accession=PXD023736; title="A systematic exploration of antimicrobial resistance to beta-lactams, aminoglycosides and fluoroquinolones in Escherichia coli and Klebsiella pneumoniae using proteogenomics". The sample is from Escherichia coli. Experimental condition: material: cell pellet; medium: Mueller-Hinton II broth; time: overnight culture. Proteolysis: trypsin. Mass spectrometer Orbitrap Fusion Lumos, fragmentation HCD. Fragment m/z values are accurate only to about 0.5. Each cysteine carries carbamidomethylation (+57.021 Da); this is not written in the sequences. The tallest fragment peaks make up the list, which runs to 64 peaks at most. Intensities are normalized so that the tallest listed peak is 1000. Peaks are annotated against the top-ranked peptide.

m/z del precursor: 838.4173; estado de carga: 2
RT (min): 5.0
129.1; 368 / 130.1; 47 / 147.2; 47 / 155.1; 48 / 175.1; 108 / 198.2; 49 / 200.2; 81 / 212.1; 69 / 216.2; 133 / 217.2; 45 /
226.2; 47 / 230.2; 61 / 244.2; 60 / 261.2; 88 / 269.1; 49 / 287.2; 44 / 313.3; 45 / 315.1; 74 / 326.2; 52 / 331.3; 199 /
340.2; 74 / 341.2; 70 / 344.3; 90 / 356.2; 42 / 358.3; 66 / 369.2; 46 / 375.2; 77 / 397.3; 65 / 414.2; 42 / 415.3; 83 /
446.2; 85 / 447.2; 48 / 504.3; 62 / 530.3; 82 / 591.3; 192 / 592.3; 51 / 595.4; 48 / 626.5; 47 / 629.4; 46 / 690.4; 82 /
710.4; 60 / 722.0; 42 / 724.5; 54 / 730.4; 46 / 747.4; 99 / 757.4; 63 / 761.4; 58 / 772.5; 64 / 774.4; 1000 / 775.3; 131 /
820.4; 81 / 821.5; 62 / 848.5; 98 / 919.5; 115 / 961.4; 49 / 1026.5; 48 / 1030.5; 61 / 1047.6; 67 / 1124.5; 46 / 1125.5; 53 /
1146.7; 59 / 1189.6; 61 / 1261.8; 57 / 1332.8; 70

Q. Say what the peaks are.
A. y1 = 147.2 | y2 = 261.2 | y3 = 375.2 | y4 = 504.3 | y5 = 591.3 | y6 = 690.4 | y7 = 761.4 | y8 = 848.5 | y9 = 919.5 | y10 = 1047.6 | y11 = 1146.7 | y12 = 1261.8 | y13 = 1332.8 | b2 = 216.2 | b3 = 344.3 | b4 = 415.3 | b5 = 530.3 | b6 = 629.4 | b7 = 757.4 | y1-H2O = 129.1 | y2-NH3 = 244.2 | y3-NH3 = 358.3 | y10-NH3 = 1030.5 | b2-H2O = 198.2 | b3-H2O = 326.2 | b4-H2O = 397.3 | y5 isotope = 592.3

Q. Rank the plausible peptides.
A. SKQADVQASAVSENNK
Confidence in the match: confident

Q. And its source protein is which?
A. Cytochrome c peroxidase Ccp (ccp, P37197), residues 34 to 49.